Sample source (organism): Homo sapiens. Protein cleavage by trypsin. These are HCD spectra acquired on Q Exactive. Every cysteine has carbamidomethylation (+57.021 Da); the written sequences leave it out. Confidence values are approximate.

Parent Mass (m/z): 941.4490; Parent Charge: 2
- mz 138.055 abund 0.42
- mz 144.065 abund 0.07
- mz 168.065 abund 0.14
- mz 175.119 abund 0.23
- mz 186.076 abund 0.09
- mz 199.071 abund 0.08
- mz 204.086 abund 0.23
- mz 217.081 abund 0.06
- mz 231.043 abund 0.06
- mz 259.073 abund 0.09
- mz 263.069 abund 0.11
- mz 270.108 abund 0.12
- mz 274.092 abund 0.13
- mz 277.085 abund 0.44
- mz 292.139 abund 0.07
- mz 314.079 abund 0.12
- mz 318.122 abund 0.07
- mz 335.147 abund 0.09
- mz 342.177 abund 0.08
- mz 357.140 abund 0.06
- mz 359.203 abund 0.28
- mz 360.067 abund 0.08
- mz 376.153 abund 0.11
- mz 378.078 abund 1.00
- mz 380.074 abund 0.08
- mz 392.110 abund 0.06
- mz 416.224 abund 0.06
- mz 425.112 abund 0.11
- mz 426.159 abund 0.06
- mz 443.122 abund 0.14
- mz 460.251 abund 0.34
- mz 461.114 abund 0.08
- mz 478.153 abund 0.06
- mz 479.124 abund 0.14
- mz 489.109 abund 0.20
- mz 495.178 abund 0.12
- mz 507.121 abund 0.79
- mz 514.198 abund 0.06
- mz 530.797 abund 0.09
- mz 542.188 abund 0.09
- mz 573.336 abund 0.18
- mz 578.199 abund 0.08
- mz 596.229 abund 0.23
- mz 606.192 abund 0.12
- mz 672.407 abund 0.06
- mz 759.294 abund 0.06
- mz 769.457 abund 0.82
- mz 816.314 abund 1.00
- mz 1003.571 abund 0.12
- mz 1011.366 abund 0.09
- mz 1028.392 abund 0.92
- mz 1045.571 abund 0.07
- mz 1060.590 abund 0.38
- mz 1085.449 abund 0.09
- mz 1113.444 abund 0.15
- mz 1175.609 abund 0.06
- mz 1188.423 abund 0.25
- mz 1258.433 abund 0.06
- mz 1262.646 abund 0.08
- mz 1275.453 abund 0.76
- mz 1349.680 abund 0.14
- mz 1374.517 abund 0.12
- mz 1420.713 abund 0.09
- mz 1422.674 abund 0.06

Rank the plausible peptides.
ASESSASSDGPHPVITPSR [0.99]

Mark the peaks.
175.119 y1, 270.108 b3-H2O, 292.139 internal GPH, 342.177 y3-NH3, 357.140 b4-H2O, 359.203 y3, 460.251 y4, 530.797 y10 2+, 573.336 y5, 672.407 y6, 769.457 y7, 1003.571 y9, 1060.590 y10, 1085.449 a12, 1113.444 b12, 1175.609 y11, 1262.646 y12, 1349.680 y13, 1420.713 y14